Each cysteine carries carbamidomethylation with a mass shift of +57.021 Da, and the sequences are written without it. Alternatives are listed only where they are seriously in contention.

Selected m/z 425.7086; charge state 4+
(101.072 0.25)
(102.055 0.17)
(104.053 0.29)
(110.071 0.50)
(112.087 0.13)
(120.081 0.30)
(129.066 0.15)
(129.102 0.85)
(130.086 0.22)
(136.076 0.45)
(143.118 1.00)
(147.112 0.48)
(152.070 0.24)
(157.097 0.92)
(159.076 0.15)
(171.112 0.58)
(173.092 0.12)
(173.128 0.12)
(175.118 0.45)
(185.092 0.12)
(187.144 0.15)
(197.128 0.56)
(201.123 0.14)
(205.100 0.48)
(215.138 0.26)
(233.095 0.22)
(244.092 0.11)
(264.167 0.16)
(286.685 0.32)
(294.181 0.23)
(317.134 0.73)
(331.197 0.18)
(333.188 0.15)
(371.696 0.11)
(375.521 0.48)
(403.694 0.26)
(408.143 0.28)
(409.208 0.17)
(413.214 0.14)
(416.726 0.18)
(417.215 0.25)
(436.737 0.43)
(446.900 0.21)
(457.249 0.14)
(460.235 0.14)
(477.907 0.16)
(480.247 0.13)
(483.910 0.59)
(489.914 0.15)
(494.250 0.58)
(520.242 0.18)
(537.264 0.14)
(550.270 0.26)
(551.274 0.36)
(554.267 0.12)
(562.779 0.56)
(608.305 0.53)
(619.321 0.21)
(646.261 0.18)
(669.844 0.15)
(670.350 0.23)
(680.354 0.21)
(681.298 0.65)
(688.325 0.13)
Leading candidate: TMETLHDQGDQIRR
Est. probability: 99%
Chemical formula: C68H114N24O25S | Monoisotopic mass: 1698.8108 Da | Precursor error: -3.2 ppm | Explained intensity: 31% | Bond coverage: 8 of 13 | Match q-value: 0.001
Fragment assignments: y1+ at 175.118, y4++ at 286.685, y7++ at 436.737, y8++ at 494.250, y9++ at 562.779, y9+++ at 375.521, y10++ at 619.321, y10+++ at 413.214, y11++ at 669.844, y11+++ at 446.900, y12+++ at 489.914, b2+ at 233.095, y9-NH3++ at 554.267, a2+ at 205.100, immonium Q at 101.072, immonium E at 102.055, immonium M at 104.053, immonium H at 110.071, immonium R-NH3 at 112.087, y11++ isotope at 670.350

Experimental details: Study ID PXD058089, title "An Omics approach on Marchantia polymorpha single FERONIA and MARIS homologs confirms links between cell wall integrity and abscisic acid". Organism of origin: Marchantia polymorpha. Sample details: run type: fraction series; material: thallus with rhizoids; pooled conditions: Tak-1, Tak-2, Mpfer-1, Mpmri-1; extract: strong cation exchange fractionation; fraction: SCX fraction 8. Proteins were proteolysed with trypsin. Mass spectrometer: Q Exactive Plus. Fragmentation method: HCD.